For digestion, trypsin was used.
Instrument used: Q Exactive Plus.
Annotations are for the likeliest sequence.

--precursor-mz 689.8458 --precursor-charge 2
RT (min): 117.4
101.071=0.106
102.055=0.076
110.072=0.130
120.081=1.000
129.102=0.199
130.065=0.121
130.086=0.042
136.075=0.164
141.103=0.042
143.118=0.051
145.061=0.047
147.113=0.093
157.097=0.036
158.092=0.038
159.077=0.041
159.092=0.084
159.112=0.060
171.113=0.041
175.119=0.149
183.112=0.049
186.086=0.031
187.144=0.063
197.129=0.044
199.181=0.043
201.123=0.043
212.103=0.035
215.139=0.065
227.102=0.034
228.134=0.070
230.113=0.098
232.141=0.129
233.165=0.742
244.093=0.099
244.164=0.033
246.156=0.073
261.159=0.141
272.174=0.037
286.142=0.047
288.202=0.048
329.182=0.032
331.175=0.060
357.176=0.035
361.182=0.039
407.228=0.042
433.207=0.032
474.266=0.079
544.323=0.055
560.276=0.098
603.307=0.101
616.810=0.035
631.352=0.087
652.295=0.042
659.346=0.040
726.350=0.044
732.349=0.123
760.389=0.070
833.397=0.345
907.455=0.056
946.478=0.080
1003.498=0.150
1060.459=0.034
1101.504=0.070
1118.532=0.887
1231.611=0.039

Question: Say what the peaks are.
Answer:
175.119  y1
232.141  y2
361.182  y3
474.266  y4
603.307  y5
732.349  y6
833.397  y7
946.478  y8
1003.498  y9
1118.532  y10
1231.611  y11
261.159  b2
433.207  b4
158.092  y1-NH3
1101.504  y10-NH3
233.165  a2
143.118  internal-GL-CO
171.113  internal-GL
187.144  internal-LT-CO
197.129  internal-LT-H2O
215.139  internal-LT
102.055  E immonium
120.081  F immonium

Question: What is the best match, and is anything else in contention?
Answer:
#1 FLN(deam)GLTEELEGR: confident

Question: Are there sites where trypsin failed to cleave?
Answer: There are none.

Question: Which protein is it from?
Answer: Sec1 family domain-containing protein MIP3 (MIP3, F4IP69), residues 621 to 632.